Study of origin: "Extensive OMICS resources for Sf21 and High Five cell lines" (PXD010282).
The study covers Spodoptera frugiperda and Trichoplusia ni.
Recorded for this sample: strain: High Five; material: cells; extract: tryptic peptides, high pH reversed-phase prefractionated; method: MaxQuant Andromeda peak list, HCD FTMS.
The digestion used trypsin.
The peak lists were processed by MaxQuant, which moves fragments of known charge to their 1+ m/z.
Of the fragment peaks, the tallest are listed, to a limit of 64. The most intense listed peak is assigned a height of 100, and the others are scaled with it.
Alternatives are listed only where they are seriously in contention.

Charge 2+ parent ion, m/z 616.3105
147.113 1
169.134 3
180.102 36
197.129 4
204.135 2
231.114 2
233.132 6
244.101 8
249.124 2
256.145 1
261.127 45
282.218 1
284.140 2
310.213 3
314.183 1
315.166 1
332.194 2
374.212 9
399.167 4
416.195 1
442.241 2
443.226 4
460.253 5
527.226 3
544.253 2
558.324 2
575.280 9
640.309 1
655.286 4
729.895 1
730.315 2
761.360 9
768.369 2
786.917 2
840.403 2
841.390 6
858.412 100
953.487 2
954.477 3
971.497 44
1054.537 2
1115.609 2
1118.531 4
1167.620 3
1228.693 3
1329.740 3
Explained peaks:
m/z 147.113: y1 +K
m/z 204.135: y2 +G
m/z 332.194: y3 +Q
m/z 460.253: y4 +Q
m/z 575.280: y5 +D
m/z 761.360: y6 +W
m/z 858.412: y7 +P
m/z 971.497: y8 +L
m/z 1118.531: y9 +M(ox)
m/z 261.127: b2 +IM(ox)
m/z 374.212: b3 +L
m/z 314.183: y3-H2O
m/z 315.166: y3-NH3
m/z 442.241: y4-H2O
m/z 443.226: y4-NH3
m/z 840.403: y7-H2O
m/z 841.390: y7-NH3
m/z 953.487: y8-H2O
m/z 954.477: y8-NH3
m/z 1054.537: y9-CH4SO
m/z 197.129: b2-CH4SO
m/z 310.213: b3-CH4SO
m/z 233.132: a2
m/z 256.145: int PW-CO
m/z 284.140: int PW
m/z 399.167: int PWD
m/z 527.226: int PWDQ
m/z 655.286: int PWDQQ
Interpretation: IM(ox)LPWDQQGK
Posterior probability: 0.99
PTMs: oxidation on M2 | Elemental formula: C55H86N14O16S | Theoretical neutral mass: 1230.6067 Da | Mass error: -0.2 ppm | Share of listed intensity explained: 79% | Backbone bonds with an ion: 9 of 9 | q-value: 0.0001 | Measured neutral mass: 1230.606 Da | Order not shown by the fragments: none